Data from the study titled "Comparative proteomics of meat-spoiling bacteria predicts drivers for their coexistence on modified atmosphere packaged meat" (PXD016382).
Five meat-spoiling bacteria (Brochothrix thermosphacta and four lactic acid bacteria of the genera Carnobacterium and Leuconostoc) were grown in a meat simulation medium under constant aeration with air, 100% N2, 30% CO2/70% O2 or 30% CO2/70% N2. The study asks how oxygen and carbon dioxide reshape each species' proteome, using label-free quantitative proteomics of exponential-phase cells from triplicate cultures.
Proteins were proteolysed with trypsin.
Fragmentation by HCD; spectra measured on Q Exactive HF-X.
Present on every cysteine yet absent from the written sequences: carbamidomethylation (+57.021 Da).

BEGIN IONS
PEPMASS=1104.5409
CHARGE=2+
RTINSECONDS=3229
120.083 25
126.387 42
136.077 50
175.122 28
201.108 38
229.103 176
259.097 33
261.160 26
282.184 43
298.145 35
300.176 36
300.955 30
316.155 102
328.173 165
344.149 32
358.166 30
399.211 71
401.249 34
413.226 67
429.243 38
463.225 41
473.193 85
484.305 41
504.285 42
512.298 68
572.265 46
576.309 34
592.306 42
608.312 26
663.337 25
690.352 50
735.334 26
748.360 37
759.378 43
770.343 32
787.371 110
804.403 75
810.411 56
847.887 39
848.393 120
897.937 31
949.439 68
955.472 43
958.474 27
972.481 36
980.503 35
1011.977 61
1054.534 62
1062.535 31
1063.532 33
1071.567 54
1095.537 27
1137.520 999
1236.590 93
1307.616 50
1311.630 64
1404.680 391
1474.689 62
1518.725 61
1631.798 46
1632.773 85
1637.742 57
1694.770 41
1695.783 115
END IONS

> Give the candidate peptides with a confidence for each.
LSDLFNNPAVPYEEDEVTR [firm, 99%]

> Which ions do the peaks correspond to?
F immonium (120.083), Y immonium (136.077), y1 (175.122), internal EE (259.097), b3-H2O (298.145), b3 (316.155), internal DEV (344.149), b4 (429.243), internal SDLF (463.225), internal EDEV (473.193), y4 (504.285), b5 (576.309), b6 (690.352), y6 (748.360), b7-NH3 (787.371), b7 (804.403), b9-NH3 (955.472), b9 (972.481), b10-NH3 (1054.534), b10 (1071.567), precursor-H2O 2+ (1095.537), y9 (1137.520), y10 (1236.590), y11 (1307.616), y12 (1404.680), y13 (1518.725), y14 (1632.773)

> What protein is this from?
Ethanolamine ammonia-lyase large subunit (eutB, A0AAW9JR96, Carnobacterium maltaromaticum), residues 56 to 74.

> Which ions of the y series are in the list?
y1, y4, y6, y9, y10, y11, y12, y13 and y14.